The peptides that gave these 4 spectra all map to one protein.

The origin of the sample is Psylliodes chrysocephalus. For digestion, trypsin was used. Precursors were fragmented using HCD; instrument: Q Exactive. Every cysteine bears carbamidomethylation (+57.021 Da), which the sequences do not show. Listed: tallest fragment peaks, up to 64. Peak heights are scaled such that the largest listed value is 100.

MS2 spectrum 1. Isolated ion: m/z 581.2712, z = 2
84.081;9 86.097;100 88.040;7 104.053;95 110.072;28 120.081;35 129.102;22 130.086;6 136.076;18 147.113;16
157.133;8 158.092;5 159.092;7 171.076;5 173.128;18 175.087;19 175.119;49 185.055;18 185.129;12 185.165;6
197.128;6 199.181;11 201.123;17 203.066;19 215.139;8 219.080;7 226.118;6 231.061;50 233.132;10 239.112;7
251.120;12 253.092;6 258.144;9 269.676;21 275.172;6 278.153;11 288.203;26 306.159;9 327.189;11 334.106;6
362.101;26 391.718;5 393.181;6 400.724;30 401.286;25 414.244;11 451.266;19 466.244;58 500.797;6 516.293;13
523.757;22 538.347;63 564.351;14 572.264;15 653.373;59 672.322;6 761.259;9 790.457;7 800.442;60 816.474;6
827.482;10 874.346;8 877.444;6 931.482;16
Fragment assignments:
  175.119 y1
  288.203 y2
  401.286 y3
  538.347 y4
  269.676 y4^2
  653.373 y5
  327.189 y5^2
  800.442 y6
  400.724 y6^2
  931.482 y7
  466.244 y7^2
  523.757 y8^2
  231.061 b2
  362.101 b3
  761.259 b6
  874.346 b7
  158.092 y1-NH3
  391.718 y6-H2O^2
  88.040 a1
  203.066 a2
  334.106 a3
  572.264 precursor-H2O^2
  253.092 int(DH)
  86.097 immonium L/I
  104.053 immonium M
  110.072 immonium H
  120.081 immonium F
Proposed peptide: DDMFDHLIR
Chance of being right: 0.99
Runners-up: none in contention

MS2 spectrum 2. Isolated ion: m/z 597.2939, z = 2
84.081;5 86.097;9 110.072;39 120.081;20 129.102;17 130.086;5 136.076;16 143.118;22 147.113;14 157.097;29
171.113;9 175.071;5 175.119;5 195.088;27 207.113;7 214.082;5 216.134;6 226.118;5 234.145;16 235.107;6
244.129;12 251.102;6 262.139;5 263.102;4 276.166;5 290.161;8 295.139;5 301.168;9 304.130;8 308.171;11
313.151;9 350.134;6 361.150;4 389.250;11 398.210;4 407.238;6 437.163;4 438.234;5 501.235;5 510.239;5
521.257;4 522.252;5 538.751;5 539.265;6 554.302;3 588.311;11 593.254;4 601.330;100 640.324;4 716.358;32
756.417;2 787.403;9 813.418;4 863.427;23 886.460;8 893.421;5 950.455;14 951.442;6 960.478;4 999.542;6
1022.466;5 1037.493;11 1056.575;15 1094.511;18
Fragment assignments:
  175.119 y1
  276.166 y2
  389.250 y3
  601.330 y5
  301.168 y5^2
  716.358 y6
  863.427 y7
  950.455 y8
  1037.493 y9
  1094.511 y10
  157.097 b2
  244.129 b3
  593.254 b6
  510.239 y9-H2O^2
  538.751 y10-H2O^2
  226.118 b3-H2O
  313.151 b4-H2O
  129.102 a2
  216.134 a3
  175.071 int(SS)
  207.113 int(SF-CO)
  235.107 int(SF)
  263.102 int(FD)
  350.134 int(SFD)
  437.163 int(SSFD)
  86.097 immonium L/I
  120.081 immonium F
Proposed peptide: VGSSFDPDLTR
Chance of being right: 0.99
Runners-up: none in contention

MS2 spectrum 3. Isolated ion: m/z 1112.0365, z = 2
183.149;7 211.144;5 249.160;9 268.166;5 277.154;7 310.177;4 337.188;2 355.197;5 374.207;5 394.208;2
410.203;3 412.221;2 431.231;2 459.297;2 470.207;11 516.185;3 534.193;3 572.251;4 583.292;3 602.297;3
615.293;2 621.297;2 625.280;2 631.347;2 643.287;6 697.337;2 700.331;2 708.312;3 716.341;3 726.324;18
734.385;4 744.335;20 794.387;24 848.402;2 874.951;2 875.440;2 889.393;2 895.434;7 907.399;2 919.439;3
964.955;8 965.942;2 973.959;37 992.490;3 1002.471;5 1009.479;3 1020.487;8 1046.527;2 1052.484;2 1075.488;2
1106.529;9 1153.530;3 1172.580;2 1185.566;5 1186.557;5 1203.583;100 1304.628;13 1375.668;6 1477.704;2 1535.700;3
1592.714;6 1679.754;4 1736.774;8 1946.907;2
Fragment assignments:
  310.177 y2
  470.207 y3
  583.292 y4
  697.337 y5
  794.387 y6
  895.434 y7
  1009.479 y8
  1106.529 y9
  1203.583 y10
  602.297 y10^2
  1304.628 y11
  1375.668 y12
  1535.700 y13
  1592.714 y14
  1679.754 y15
  1736.774 y16
  1946.907 y18
  973.959 y18^2
  277.154 b2
  374.207 b3
  631.347 b6
  848.402 b8
  919.439 b9
  1020.487 b10
  1185.566 y10-H2O
  1186.557 y10-NH3
  964.955 y18-H2O^2
  1002.471 b10-H2O
  249.160 a2
  992.490 a10
  183.149 int(LP-CO)
  211.144 int(LP)
  268.166 int(PLG)
  355.197 int(PLGS)
  410.203 int(TPPN)
  412.221 int(PLGSG)
  572.251 int(PLGSGC)
  621.297 int(PPNTPN)
Proposed peptide: YLPLGSGCATPPNTPNICYK
Chance of being right: 0.99
Runners-up: none in contention

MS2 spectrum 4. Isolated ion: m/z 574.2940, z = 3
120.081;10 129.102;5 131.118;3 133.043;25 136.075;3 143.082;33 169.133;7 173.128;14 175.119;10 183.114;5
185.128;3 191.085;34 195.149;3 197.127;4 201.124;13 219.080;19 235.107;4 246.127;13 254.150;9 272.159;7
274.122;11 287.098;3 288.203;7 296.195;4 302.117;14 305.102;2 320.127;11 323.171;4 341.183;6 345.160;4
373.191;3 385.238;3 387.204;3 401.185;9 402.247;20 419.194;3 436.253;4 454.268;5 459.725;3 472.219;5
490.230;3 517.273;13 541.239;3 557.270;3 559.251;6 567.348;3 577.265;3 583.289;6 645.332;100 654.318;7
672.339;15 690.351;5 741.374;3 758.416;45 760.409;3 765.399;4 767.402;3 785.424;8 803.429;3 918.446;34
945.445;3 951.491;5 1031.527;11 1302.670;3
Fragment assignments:
  175.119 y1
  288.203 y2
  402.247 y3
  517.273 y4
  645.332 y6
  323.171 y6^2
  758.416 y7
  918.446 y8
  459.725 y8^2
  1031.527 y9
  1302.670 y12
  219.080 b2
  320.127 b3
  419.194 b4
  490.230 b5
  577.265 b6
  690.351 b7
  803.429 b8
  557.270 y5-NH3
  302.117 b3-H2O
  401.185 b4-H2O
  472.219 b5-H2O
  559.251 b6-H2O
  672.339 b7-H2O
  785.424 b8-H2O
  945.445 b9-H2O
  191.085 a2
  173.128 int(TV-CO)
  183.114 int(TV-H2O)
  185.128 int(LA)
  201.124 int(TV)
  246.127 int(LC-CO)
  254.150 int(TVA-H2O)
  272.159 int(TVA)
  274.122 int(LC)
  287.098 int(GDN)
  345.160 int(CLA)
  387.204 int(LLC)
  133.043 immonium C(cam)
Proposed peptide: SMTVASLLCLAGDNIR
Chance of being right: 0.99
Runners-up: none in contention

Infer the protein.
Peroxidase (PSYICH_LOCUS11006, A0A9P0GCZ4).

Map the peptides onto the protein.
YLPLGSGCATPPNTPNICYK (232-251), DDMFDHLIR (397-405), VGSSFDPDLTR (415-425), SMTVASLLCLAGDNIR (553-568).

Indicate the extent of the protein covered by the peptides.
The peptides include 56 of the 622 residues of the protein (9%).